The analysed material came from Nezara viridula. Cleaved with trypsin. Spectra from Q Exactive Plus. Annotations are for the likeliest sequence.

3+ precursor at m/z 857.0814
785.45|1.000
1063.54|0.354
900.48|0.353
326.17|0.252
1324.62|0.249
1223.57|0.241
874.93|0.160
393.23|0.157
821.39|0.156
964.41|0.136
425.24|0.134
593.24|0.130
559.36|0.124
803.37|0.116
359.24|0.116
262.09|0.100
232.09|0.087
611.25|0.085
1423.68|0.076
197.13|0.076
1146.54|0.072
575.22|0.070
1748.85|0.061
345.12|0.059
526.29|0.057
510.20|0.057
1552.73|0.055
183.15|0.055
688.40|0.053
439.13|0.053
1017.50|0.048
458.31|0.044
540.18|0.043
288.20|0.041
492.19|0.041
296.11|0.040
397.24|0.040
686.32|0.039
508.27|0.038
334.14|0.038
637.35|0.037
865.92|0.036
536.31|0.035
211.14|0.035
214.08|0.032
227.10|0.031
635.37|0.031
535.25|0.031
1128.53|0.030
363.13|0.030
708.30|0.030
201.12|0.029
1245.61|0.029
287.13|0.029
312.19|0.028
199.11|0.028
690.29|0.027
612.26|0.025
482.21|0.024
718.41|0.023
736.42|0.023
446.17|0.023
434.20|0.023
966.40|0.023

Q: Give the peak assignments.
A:
mz,ion
288.20,y2+ +LR
359.24,y3+ +A
458.31,y4+ +V
559.36,y5+ +T
688.40,y6+ +E
785.45,y7+ +P
393.23,y7++
900.48,y8+ +D
1063.54,y9+ +Y
1223.57,y10+ +C(cam)
1324.62,y11+ +T
1423.68,y12+ +V
1552.73,y13+ +E
1748.85,y15+ +PV
874.93,y15++
232.09,b3+ +SGS
363.13,b4+ +M
510.20,b5+ +F
611.25,b6+ +T
708.30,b7+ +P
821.39,b8+ +I
1017.50,b10+ +PV
1146.54,b11+ +E
1245.61,b12+ +V
865.92,y15-H2O++
214.08,b3-H2O+
345.12,b4-H2O+
492.19,b5-H2O+
593.24,b6-H2O+
690.29,b7-H2O+
803.37,b8-H2O+
1128.53,b11-H2O+
482.21,a5+
183.15,internal PI-CO
197.13,internal PV
199.11,internal TP
201.12,internal VT
211.14,internal PI
227.10,internal PE
262.09,internal TC(cam)
312.19,internal TPI
326.17,internal PVE
425.24,internal PVEV
439.13,internal C(cam)YD
526.29,internal PVEVT
536.31,internal PIPVE
540.18,internal TC(cam)YD
635.37,internal PIPVEV
686.32,internal PVEVTC(cam)

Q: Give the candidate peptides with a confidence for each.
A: SGSMFTPIPVEVTC(cam)YDPETVALR
Certainty: 0.99
Other possibilities: n/a